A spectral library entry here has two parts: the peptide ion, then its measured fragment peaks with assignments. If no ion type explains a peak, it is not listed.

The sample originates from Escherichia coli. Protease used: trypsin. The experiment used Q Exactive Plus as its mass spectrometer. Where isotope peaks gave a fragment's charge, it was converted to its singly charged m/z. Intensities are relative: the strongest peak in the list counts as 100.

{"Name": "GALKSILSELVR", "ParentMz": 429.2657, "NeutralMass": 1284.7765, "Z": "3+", "masses": [101.071, 102.055, 129.066, 158.092, 173.128, 175.119, 189.087, 199.071, 199.180, 201.123, 217.081, 227.175, 242.150, 242.186, 257.161, 274.187, 329.218, 330.164, 370.243, 387.271, 439.265, 442.302, 457.278, 498.301, 513.818, 516.313, 552.350, 585.334, 603.345, 655.449, 683.444, 698.413, 716.428, 898.535, 899.523, 916.546, 1044.639, 1139.713], "heights": [9, 6, 6, 2, 3, 21, 7, 2, 4, 2, 8, 2, 3, 6, 5, 18, 3, 4, 6, 44, 6, 2, 6, 4, 2, 28, 22, 9, 100, 5, 7, 2, 7, 3, 2, 6, 3, 31], "label": ["a2", "imm(E)", "b2", "y1-NH3", "int SI-CO", "y1", "int SE-CO", "int SE-H2O", "int IL-CO", "int SI", "int SE", "int IL", "b3", "int LK", "y2-NH3", "y2", "int LKS", "int LSE", "b4", "y3", "b5-H2O", "int LKSI", "b5", "y4-H2O", "y9-H2O++", "y4", "b6-H2O", "y5-H2O", "y5", "a7", "b7", "y6-H2O", "y6", "y8-H2O", "b9", "y8", "y9", "y10-H2O"]}
Chance of being right: 99%

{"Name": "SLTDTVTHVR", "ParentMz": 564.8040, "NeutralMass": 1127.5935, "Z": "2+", "masses": [110.072, 173.129, 175.119, 183.113, 187.145, 201.123, 215.138, 217.082, 274.188, 302.172, 356.710, 399.186, 411.245, 414.218, 495.265, 512.294, 521.289, 611.367, 712.414, 827.436, 910.474, 928.484], "heights": [19, 95, 13, 3, 2, 65, 3, 3, 6, 8, 2, 3, 5, 2, 2, 35, 2, 16, 26, 36, 12, 100], "label": ["imm(H)", "a2", "y1", "b2-H2O", "int LT-CO", "b2", "int LT", "int TD", "y2", "b3", "y6++", "b4-H2O", "y3", "y7++", "y4-NH3", "y4", "y9++", "y5", "y6", "y7", "y8-H2O", "y8"]}
Chance of being right: 99%

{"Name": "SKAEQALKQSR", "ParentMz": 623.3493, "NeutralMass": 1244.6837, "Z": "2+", "masses": [216.135, 518.305, 631.390, 702.425, 830.485, 959.522, 1030.564, 1245.693], "heights": [2, 2, 2, 3, 2, 3, 15, 100], "label": ["b2", "y4", "y5", "y6", "y7", "y8", "y9", "precursor"]}
Chance of being right: 99%

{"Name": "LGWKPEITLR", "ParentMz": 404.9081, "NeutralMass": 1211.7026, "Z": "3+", "masses": [143.118, 159.092, 171.113, 175.120, 216.114, 244.108, 389.250, 502.332, 728.431, 856.526, 1099.625], "heights": [3, 10, 3, 6, 3, 7, 5, 4, 100, 18, 26], "label": ["a2", "imm(W)", "b2", "y1", "int GW-CO", "int GW", "y3", "y4", "y6", "y7", "y9"]}
Chance of being right: 99%